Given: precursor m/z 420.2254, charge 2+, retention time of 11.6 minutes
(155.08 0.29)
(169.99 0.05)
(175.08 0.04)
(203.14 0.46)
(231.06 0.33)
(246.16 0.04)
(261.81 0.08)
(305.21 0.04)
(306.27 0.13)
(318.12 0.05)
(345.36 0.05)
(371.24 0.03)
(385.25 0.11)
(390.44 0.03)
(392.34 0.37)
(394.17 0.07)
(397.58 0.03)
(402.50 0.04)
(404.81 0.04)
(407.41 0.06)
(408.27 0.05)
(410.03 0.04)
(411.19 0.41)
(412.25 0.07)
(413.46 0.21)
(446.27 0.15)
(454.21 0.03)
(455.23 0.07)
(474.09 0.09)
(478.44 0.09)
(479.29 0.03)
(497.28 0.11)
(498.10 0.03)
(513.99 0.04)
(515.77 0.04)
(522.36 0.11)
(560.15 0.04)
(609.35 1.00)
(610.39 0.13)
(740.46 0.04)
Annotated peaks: y1 +R = 175.08, y2 +A = 246.16, y3 +V = 345.36, y4 +T = 446.27, y5 +Y = 609.35, y5++ = 305.21, y6 +M = 740.46, b2 +VM = 231.06, b3 +Y = 394.17, a2 = 203.14, precursor-H2O++ = 411.19, y5 isotope = 610.39
Candidates, best first:
1. VMYTVAR (prob. 0.99)
Elemental formula: C37H62N10O10S; Theoretical neutral mass: 838.4371 Da; Bonds covered: 6 of 6; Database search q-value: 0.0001; Neutral mass: 838.436 Da

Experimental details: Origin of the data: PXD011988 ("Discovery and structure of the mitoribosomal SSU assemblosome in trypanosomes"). Taxon: Trypanosoma brucei brucei TREU927. Experimental condition: strain: TREU927; material: affinity-purified mitoribosomal small subunit assembly intermediate. Cleaved with trypsin. Mass spectrometer used: LTQ Orbitrap Elite. Expect fragment mass errors of up to 0.5 m/z.